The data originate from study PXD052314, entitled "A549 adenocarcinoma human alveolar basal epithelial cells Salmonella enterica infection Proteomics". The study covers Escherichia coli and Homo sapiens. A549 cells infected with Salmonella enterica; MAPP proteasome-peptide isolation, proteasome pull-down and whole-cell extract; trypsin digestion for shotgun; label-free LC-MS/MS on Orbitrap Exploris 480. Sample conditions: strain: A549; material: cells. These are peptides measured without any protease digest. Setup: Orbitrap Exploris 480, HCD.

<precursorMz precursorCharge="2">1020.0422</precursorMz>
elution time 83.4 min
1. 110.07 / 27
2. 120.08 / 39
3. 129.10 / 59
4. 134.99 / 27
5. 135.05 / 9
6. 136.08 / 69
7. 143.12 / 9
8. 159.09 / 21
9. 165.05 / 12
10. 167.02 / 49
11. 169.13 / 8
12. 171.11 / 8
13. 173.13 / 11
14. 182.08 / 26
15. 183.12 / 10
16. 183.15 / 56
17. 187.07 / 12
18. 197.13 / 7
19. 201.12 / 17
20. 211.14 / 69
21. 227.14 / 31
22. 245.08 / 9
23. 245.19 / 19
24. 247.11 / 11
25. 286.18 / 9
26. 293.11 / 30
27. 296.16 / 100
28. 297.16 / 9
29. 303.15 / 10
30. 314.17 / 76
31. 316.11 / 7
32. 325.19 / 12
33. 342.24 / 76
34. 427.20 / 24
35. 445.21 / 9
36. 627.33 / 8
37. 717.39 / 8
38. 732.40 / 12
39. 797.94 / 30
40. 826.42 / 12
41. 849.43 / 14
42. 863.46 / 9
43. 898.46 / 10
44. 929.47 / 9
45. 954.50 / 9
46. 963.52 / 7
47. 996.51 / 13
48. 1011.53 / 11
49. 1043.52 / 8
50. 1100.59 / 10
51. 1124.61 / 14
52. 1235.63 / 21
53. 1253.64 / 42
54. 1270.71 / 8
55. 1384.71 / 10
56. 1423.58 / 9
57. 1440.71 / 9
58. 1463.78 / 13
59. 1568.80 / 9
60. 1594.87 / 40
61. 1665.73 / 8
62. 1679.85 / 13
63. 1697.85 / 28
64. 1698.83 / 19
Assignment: (ac)-ALSMPLNGLKEEDKEPLI
Confidence: 99%
Could also be: none
Elemental formula: C90H151N21O30S; Precursor mass error: +2.1 ppm; Explained intensity: 56%; From protein: Chloride intracellular channel protein 4 (CLIC4, Q9Y696); Position in protein: 2-19; Protein's organism: Homo sapiens; Order not shown by the fragments: P5-L6, K10-D13
What each peak is:
  143.12 internal GL-CO
  171.11 internal GL
  173.13 internal LS-CO
  183.15 internal PL-CO
  201.12 internal LS
  211.14 internal PL
  227.14 b_2
  245.08 internal ED
  245.19 y_2
  286.18 a_3
  296.16 b_3-H2O
  314.17 b_3
  325.19 internal PLN
  342.24 y_3
  427.20 b_4-H2O
  445.21 b_4
  627.33 y_11-NH3²⁺
  797.94 y_14²⁺
  826.42 b_8
  849.43 b_15²⁺
  863.46 y_15²⁺
  898.46 y_16-NH3²⁺
  954.50 b_17²⁺
  963.52 y_17²⁺
  1011.53 prec-NH3²⁺
  1100.59 y_9
  1270.71 y_11
  1384.71 y_12
  1440.71 b_13
  1568.80 b_14
  1594.87 y_14
  1679.85 b_15-H2O
  1697.85 b_15